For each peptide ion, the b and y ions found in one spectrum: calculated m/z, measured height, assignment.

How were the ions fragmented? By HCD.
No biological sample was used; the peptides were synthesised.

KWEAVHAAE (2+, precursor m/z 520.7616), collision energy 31
mz = 148.060 ab = 2000 label = y1
mz = 219.098 ab = 1500 label = y2
mz = 290.135 ab = 900 label = y3
mz = 299.153 ab = 200 label = y6²⁺
mz = 315.182 ab = 600 label = b2
mz = 376.198 ab = 10000 label = b6²⁺
mz = 411.716 ab = 6899 label = b7²⁺
mz = 427.194 ab = 3101 label = y4
mz = 444.224 ab = 400 label = b3
mz = 447.235 ab = 3899 label = b8²⁺
mz = 515.261 ab = 300 label = b4
mz = 526.262 ab = 400 label = y5
mz = 597.299 ab = 1300 label = y6
mz = 614.330 ab = 2500 label = b5
mz = 726.342 ab = 2800 label = y7
mz = 751.389 ab = 2000 label = b6
mz = 822.426 ab = 1000 label = b7
mz = 912.421 ab = 4099 label = y8

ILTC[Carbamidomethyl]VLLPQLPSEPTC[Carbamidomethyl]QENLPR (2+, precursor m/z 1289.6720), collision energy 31
mz = 227.175 ab = 800 label = b2
mz = 272.172 ab = 1000 label = y2
mz = 328.223 ab = 400 label = b3
mz = 385.256 ab = 200 label = y3
mz = 488.254 ab = 600 label = b4
mz = 499.299 ab = 600 label = y4
mz = 587.322 ab = 5000 label = b5
mz = 628.341 ab = 200 label = y5
mz = 700.406 ab = 4099 label = b6
mz = 714.333 ab = 200 label = y12²⁺
mz = 756.400 ab = 200 label = y6
mz = 770.875 ab = 200 label = y13²⁺
mz = 813.490 ab = 1100 label = b7
mz = 883.431 ab = 400 label = y15²⁺
mz = 916.431 ab = 300 label = y7
mz = 939.973 ab = 200 label = y16²⁺
mz = 1038.602 ab = 400 label = b9
mz = 1114.531 ab = 2300 label = y9
mz = 1151.686 ab = 100 label = b10
mz = 1243.574 ab = 200 label = y10
mz = 1330.606 ab = 200 label = y11
mz = 1427.658 ab = 5801 label = y12
mz = 1540.742 ab = 800 label = y13
mz = 1668.801 ab = 200 label = y14
mz = 1765.854 ab = 10000 label = y15
mz = 1878.938 ab = 700 label = y16
mz = 1992.022 ab = 400 label = y17

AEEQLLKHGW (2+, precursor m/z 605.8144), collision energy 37
mz = 201.087 ab = 8198 label = b2
mz = 205.097 ab = 2700 label = y1
mz = 262.119 ab = 2600 label = y2
mz = 330.130 ab = 2200 label = b3
mz = 399.178 ab = 10000 label = y3
mz = 458.188 ab = 1300 label = b4
mz = 527.273 ab = 3899 label = y4
mz = 571.272 ab = 600 label = b5
mz = 640.357 ab = 3000 label = y5
mz = 753.441 ab = 2400 label = y6
mz = 881.499 ab = 1100 label = y7
mz = 1010.542 ab = 900 label = y8

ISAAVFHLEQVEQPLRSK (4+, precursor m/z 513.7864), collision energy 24
mz = 201.123 ab = 1000 label = b2
mz = 300.695 ab = 300 label = y5²⁺
mz = 537.626 ab = 300 label = y13³⁺
mz = 548.793 ab = 200 label = b10²⁺
mz = 570.649 ab = 600 label = y14³⁺
mz = 594.328 ab = 1400 label = y15³⁺
mz = 598.327 ab = 100 label = b11²⁺
mz = 600.383 ab = 1100 label = y5
mz = 607.330 ab = 200 label = y10²⁺
mz = 618.007 ab = 6802 label = y16³⁺
mz = 647.018 ab = 10000 label = y17³⁺
mz = 663.872 ab = 300 label = y11²⁺
mz = 728.441 ab = 300 label = y6
mz = 732.402 ab = 400 label = y12²⁺
mz = 805.936 ab = 600 label = y13²⁺
mz = 855.470 ab = 300 label = y14²⁺
mz = 857.484 ab = 100 label = y7
mz = 890.989 ab = 200 label = y15²⁺

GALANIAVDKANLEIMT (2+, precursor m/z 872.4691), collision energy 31
mz = 120.066 ab = 1428 label = y1
mz = 242.150 ab = 10000 label = b3
mz = 251.106 ab = 10000 label = y2
mz = 313.187 ab = 4695 label = b4
mz = 427.230 ab = 4185 label = b5
mz = 540.314 ab = 6328 label = b6
mz = 569.814 ab = 2041 label = b12²⁺
mz = 611.351 ab = 2754 label = b7
mz = 626.356 ab = 3877 label = b13²⁺
mz = 690.878 ab = 2245 label = b14²⁺
mz = 710.420 ab = 2654 label = b8
mz = 825.446 ab = 2245 label = b9
mz = 919.492 ab = 1021 label = y8
mz = 1024.579 ab = 2551 label = b11
mz = 1034.519 ab = 1428 label = y9
mz = 1133.587 ab = 1428 label = y10
mz = 1138.621 ab = 3469 label = b12
mz = 1204.624 ab = 4285 label = y11
mz = 1251.706 ab = 2142 label = b13
mz = 1317.708 ab = 1224 label = y12
mz = 1380.748 ab = 6226 label = b14
mz = 1431.751 ab = 1021 label = y13
mz = 1493.832 ab = 1428 label = b15

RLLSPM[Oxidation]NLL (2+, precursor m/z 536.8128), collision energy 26
mz = 132.102 ab = 700 label = y1
mz = 245.186 ab = 1100 label = y2
mz = 270.192 ab = 400 label = b2
mz = 284.184 ab = 400 label = b5²⁺
mz = 357.702 ab = 2800 label = b6²⁺
mz = 359.229 ab = 300 label = y3
mz = 383.277 ab = 2100 label = b3
mz = 414.723 ab = 7002 label = b7²⁺
mz = 470.309 ab = 4399 label = b4
mz = 471.266 ab = 6602 label = b8²⁺
mz = 603.317 ab = 1100 label = y5
mz = 690.349 ab = 400 label = y6
mz = 714.397 ab = 4500 label = b6
mz = 828.440 ab = 10000 label = b7
mz = 941.524 ab = 1700 label = b8

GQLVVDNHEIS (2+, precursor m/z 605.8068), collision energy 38
mz = 106.050 ab = 200 label = y1
mz = 110.071 ab = 700 label = H immonium
mz = 186.087 ab = 10000 label = b2
mz = 299.171 ab = 3301 label = b3
mz = 398.240 ab = 300 label = b4
mz = 485.235 ab = 700 label = y4
mz = 599.278 ab = 400 label = y5
mz = 714.305 ab = 300 label = y6
mz = 813.374 ab = 700 label = y7
mz = 912.442 ab = 500 label = y8
mz = 1025.526 ab = 200 label = y9

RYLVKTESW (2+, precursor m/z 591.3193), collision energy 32
mz = 205.097 ab = 5498 label = y1
mz = 292.129 ab = 9902 label = y2
mz = 320.172 ab = 600 label = b2
mz = 381.237 ab = 1500 label = b6²⁺
mz = 421.172 ab = 400 label = y3
mz = 433.256 ab = 2600 label = b3
mz = 445.758 ab = 2700 label = b7²⁺
mz = 489.274 ab = 4500 label = b8²⁺
mz = 522.219 ab = 400 label = y4
mz = 532.324 ab = 10000 label = b4
mz = 650.314 ab = 1899 label = y5
mz = 660.419 ab = 8799 label = b5
mz = 749.383 ab = 500 label = y6
mz = 761.467 ab = 2000 label = b6
mz = 890.509 ab = 7002 label = b7
mz = 977.541 ab = 1400 label = b8
mz = 1025.530 ab = 400 label = y8